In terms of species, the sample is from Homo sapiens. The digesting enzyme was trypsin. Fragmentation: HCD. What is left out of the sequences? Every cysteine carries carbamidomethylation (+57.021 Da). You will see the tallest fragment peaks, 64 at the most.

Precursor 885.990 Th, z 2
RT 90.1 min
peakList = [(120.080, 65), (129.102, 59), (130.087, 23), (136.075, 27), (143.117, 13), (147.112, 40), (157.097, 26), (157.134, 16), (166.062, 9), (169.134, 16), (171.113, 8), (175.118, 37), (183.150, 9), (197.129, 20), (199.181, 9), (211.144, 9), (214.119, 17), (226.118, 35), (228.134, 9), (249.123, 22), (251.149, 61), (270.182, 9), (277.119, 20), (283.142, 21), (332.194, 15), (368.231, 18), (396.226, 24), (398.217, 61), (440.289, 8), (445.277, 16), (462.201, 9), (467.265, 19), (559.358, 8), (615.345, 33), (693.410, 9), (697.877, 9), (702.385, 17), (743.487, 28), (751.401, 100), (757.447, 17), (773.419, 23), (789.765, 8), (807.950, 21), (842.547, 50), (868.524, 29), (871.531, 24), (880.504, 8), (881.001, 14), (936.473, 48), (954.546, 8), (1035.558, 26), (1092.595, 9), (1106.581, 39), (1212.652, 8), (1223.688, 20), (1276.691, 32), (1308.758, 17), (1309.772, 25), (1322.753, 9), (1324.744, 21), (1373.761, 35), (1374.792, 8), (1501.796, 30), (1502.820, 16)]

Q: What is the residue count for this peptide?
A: Peptide length = 16 residues.

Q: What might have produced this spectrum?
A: (carb)-LLPQGLAVYASPENKK
ID confidence: 0.99
Other candidates: -

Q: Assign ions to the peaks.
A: 129.102 -> a(1)+; 130.087 -> y(1)-NH3+; 136.075 -> imm(Y); 147.112 -> y(1)+; 157.097 -> b(1)+; 270.182 -> b(2)+; 283.142 -> int(PQG); 396.226 -> int(LPQG); 615.345 -> y(5)+; 702.385 -> y(6)+; 751.401 -> y(14)++; 773.419 -> y(7)+; 807.950 -> y(15)++; 936.473 -> y(8)+; 1035.558 -> y(9)+; 1106.581 -> y(10)+; 1276.691 -> y(12)+; 1501.796 -> y(14)+

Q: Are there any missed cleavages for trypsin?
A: Yes, 1: after K15.

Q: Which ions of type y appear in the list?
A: y1, y5, y6, y7, y8, y9, y10, y12, y14 and y15.